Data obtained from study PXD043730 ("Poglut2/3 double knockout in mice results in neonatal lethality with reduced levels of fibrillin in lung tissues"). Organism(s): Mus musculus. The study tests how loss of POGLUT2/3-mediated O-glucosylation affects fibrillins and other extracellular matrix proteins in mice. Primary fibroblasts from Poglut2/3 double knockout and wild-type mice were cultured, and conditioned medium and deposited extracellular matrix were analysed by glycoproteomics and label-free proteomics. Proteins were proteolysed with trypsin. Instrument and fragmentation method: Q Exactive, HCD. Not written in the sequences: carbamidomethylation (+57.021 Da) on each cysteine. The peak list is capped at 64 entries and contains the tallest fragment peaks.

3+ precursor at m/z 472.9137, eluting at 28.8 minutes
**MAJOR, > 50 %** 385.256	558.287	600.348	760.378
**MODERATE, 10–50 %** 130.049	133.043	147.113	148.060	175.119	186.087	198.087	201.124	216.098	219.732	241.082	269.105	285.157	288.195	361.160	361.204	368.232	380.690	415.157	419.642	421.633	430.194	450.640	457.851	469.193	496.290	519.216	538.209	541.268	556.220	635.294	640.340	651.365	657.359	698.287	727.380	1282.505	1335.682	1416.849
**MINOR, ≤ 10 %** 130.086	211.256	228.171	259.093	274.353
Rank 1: KVTNDVCSQPLR 99%
Chemical formula: C58H101N19O20S
Theoretical neutral mass: 1415.7191 Da
Mass error: +0.1 ppm
Explained intensity: 53%
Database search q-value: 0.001
Taxon: Mus musculus
Observed mass: 1415.719 Da
Residues whose order the peaks leave open: K1-V2, T3-D5, S8-Q9, P10-L11
Ions assigned: 133.043: Imm-C(cam), 175.119: y1, 198.087: internal TN-H2O, 201.124: internal VT, 216.098: internal TN, 228.171: b2, 368.232: y3-NH3, 380.690: y6^2+, 385.256: y3, 430.194: internal VTND, 496.290: y4-NH3, 541.268: b5-NH3, 558.287: b5, 600.348: y5, 657.359: b6, 760.378: y6